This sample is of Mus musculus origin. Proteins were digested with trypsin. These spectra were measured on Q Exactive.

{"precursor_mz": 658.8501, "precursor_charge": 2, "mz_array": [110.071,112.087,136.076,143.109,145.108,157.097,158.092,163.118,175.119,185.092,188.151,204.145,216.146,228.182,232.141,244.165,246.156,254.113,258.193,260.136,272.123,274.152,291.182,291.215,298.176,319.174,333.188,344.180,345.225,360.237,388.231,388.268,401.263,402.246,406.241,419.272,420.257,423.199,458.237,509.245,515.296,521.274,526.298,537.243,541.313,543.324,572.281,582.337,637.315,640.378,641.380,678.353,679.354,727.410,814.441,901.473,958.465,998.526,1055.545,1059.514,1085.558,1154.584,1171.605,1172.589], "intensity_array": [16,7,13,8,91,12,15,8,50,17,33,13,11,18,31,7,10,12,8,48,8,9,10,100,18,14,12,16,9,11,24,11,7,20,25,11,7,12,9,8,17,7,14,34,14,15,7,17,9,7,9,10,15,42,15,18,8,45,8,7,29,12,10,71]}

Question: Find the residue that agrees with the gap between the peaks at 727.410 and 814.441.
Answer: It works out to 87.031, which fits serine (S) (residue mass 87.032).

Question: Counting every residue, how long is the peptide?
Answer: 12 residues in total.

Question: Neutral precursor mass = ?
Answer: The m/z less the proton mass (1.00728), all multiplied by 2, is 1315.686 Da.

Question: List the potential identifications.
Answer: [+144.1021]-SSPSSPSPTLGR, 99%

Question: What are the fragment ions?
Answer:
imm. R-17 112.087
cleaved tag 145.108
y(1)-17 158.092
y(1) 175.119
a(1) 204.145
b(1) 232.141
int SPS-18 254.113
int SPS 272.123
a(2) 291.182
b(2) 319.174
y(3) 345.225
a(3) 388.231
y(5)-17 526.298
y(5) 543.324
b(5)-18 572.281
y(7) 727.410
y(8) 814.441
y(9) 901.473
y(10) 998.526
b(10) 1085.558

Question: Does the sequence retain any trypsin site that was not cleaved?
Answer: Zero.

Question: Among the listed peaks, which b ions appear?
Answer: b1, b2 and b10.